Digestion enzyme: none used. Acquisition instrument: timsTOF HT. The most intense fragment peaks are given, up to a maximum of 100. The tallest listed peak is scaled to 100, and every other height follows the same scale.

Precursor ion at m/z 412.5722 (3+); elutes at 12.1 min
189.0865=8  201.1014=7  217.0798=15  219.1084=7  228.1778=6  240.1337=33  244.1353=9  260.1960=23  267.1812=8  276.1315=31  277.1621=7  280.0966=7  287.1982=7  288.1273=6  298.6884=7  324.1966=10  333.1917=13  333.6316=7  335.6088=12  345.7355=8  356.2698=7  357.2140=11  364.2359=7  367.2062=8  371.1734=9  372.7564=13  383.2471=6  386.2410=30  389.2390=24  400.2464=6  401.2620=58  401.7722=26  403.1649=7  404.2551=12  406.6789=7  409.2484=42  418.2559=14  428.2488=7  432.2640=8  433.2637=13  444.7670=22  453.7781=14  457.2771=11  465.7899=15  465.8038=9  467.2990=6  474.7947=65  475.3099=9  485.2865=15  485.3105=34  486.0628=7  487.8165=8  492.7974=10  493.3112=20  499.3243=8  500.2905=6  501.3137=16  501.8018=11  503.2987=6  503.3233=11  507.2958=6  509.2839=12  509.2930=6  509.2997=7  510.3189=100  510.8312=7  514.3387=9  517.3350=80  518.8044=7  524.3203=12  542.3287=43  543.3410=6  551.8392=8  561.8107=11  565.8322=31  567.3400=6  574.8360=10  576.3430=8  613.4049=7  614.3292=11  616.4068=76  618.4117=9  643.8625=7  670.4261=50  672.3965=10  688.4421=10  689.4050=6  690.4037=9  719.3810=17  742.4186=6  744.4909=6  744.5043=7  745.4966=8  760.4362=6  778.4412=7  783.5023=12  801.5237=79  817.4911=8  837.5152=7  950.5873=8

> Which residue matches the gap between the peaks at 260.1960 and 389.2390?
The two peaks differ by 129.0430; this matches glutamate (E), residue mass 129.0426.

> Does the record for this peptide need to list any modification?
None to report.

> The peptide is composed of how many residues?
11 residues in total.

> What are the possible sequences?
1) SEAFGKVKEKL (99%)

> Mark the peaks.
189.0865 -> a2 | 217.0798 -> b2 | 260.1960 -> y2 | 333.1917 -> internal FGK | 357.2140 -> internal VKE | 364.2359 -> y6-NH3++ | 372.7564 -> y6++ | 386.2410 -> internal KEK | 389.2390 -> y3 | 401.2620 -> y7++ | 432.2640 -> internal FGKV | 465.7899 -> y8-H2O++ | 474.7947 -> y8++ | 485.3105 -> internal KVKE | 499.3243 -> y4-H2O | 501.3137 -> y9-H2O++ | 501.8018 -> y9-NH3++ | 510.3189 -> y9++ | 517.3350 -> y4 | 565.8322 -> y10-H2O++ | 574.8360 -> y10++ | 616.4068 -> y5 | 719.3810 -> b7 | 744.5043 -> y6 | 783.5023 -> y7-H2O | 801.5237 -> y7

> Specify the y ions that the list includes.
y2, y3, y4, y5, y6, y7, y8, y9 and y10.

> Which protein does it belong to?
Apolipoprotein C-I (Apoc1, P34928), residues 73 to 83.

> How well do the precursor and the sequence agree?
A theoretical m/z of 412.5713 puts the error at +2.1 ppm.

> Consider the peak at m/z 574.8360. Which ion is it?
The ion y10++ gives the peak at m/z 574.8360; it corresponds to the last 10 residues (EAFGKVKEKL), charge 2+.